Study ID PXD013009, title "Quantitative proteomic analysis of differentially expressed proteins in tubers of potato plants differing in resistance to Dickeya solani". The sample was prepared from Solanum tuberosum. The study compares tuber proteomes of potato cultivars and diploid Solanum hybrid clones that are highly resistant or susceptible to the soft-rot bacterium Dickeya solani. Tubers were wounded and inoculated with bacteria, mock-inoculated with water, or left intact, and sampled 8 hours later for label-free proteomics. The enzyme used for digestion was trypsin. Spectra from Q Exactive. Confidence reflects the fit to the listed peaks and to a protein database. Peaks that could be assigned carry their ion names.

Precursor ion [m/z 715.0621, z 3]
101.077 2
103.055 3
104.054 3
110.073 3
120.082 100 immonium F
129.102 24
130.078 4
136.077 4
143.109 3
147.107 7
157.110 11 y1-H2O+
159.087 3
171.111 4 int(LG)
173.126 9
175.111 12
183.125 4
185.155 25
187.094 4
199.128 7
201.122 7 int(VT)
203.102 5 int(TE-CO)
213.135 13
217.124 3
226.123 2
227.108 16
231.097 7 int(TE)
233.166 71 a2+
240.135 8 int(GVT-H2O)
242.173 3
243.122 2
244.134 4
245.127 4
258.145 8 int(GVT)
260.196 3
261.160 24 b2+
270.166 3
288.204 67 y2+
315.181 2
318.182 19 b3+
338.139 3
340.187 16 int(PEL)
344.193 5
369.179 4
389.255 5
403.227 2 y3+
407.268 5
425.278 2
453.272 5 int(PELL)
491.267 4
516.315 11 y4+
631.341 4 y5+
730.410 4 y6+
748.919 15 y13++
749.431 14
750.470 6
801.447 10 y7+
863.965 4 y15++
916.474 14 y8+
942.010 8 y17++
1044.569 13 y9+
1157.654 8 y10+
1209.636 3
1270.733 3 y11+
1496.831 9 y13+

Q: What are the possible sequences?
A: FLGVTEPELLKDAVDLDIR
Match confidence: 0.99
Lower-ranked matches: none close

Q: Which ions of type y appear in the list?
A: y2, y3, y4, y5, y6, y7, y8, y9, y10, y11, y13, y15 and y17.

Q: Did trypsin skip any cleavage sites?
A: 1, namely after K11.

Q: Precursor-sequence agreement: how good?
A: The theoretical m/z is 715.0597, which gives an error of +3.4 ppm.